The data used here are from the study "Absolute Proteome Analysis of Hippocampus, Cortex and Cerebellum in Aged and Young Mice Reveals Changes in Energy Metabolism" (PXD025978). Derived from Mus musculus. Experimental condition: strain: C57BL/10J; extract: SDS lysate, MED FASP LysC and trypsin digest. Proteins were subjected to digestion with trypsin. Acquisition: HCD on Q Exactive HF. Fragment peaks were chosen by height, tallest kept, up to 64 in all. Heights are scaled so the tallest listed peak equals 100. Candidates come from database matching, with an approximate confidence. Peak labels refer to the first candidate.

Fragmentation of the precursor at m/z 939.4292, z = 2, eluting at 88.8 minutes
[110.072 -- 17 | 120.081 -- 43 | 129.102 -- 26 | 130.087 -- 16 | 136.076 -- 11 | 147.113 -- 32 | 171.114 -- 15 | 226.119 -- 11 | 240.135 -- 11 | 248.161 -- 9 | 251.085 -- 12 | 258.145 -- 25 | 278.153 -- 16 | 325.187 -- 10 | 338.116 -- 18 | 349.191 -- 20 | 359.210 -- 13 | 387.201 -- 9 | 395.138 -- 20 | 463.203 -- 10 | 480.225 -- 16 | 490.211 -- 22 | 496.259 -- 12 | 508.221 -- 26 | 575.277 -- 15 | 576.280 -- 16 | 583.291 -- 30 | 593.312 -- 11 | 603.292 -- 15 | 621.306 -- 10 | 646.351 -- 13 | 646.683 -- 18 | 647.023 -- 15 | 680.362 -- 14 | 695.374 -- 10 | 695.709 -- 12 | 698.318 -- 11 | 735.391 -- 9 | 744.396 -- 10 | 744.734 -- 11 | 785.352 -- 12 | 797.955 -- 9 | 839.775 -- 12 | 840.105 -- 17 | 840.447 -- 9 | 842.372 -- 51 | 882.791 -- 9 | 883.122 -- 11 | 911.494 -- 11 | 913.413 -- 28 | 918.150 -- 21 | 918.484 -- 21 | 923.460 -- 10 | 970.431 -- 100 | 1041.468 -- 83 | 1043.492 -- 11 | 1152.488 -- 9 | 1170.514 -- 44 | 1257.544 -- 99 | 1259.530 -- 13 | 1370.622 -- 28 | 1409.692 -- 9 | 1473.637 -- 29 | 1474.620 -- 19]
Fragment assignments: imm. F = 120.081; y1-H2O = 129.102; y1-NH3 = 130.087; y1 = 147.113; b2 = 171.114; b3-H2O = 240.135; int. FC = 251.085; b3 = 258.145; y2 = 278.153; int. SFC = 338.116; y3 = 349.191; b4-H2O = 387.201; int. GSFC = 395.138; a5 = 480.225; b5-H2O = 490.211; y4 = 496.259; b5 = 508.221; y5 = 583.291; a6 = 593.312; b6-H2O = 603.292; b6 = 621.306; y6 = 698.318; y7 = 785.352; y8 = 842.372; y9 = 913.413; y10 = 970.431; y11 = 1041.468; y12 = 1170.514; y13 = 1257.544; y14 = 1370.622; y15 = 1473.637
Suggested sequence: LGSFCLSEAGAGSDSFAMK
Estimated confidence: confident, 99%
Calculated monoisotopic mass: 1876.8335 Da
Share of listed intensity explained: 68%
Cleavages seen: 17 of 18